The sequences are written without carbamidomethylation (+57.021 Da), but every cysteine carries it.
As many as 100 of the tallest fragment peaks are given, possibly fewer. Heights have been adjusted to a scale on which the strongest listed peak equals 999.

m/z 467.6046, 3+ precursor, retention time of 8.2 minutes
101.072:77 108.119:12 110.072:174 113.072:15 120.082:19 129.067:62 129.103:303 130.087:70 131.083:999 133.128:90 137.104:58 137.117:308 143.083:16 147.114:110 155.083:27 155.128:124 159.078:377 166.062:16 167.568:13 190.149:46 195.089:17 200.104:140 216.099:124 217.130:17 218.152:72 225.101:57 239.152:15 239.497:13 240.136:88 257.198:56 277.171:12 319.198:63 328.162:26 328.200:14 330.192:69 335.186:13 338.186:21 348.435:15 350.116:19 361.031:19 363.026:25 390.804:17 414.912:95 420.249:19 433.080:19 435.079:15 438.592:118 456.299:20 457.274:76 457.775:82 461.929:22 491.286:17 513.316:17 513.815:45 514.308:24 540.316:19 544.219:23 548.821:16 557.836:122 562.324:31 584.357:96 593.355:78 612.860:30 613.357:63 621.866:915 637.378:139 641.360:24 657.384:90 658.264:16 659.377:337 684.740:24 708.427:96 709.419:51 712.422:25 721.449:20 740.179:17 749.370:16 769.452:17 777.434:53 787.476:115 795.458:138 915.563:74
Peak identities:
* 101.072 = immonium Q
* 129.067 = internal AG
* 129.103 = y1-H2O
* 130.087 = y1-NH3
* 131.083 = a2
* 143.083 = internal AA
* 147.114 = y1
* 159.078 = b2
* 200.104 = internal AQ
* 216.099 = b3
* 218.152 = y2
* 240.136 = internal PAA
* 257.198 = internal KK
* 319.198 = y3
* 328.162 = internal GAAQ
* 328.200 = internal AQK
* 330.192 = y7++
* 414.912 = y13+++
* 420.249 = y4
* 438.592 = y14+++
* 456.299 = internal AQKK
* 461.929 = parent-NH3+++
* 491.286 = y5
* 513.316 = y10-H2O++
* 557.836 = y11++
* 562.324 = y6
* 593.355 = y12++
* 612.860 = y13-H2O++
* 613.357 = y13-NH3++
* 621.866 = y13++
* 641.360 = y7-H2O
* 657.384 = y14++
* 659.377 = y7
* 787.476 = y8
* 915.563 = y9
Peptide: SAGAAQKKPAATTAK
Estimated confidence: very strong, 99%
Modifications: none; Theoretical neutral mass: 1399.7783 Da; Explained intensity: 69%; Bonds covered: 13 of 14; Species: Homo sapiens; Order not fixed by the main ion series: A5-Q6

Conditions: Species of origin: Homo sapiens. Conditions of this sample: extract: whole proteome; method: triplex SILAC (light/medium/heavy), basic reversed-phase fractionation, Q Exactive; silac mix: light DMSO, medium lenalidomide 1 uM, heavy lenalidomide 10 uM; fraction: 18. Protease for the digest: trypsin. MS2 fragmentation method: HCD.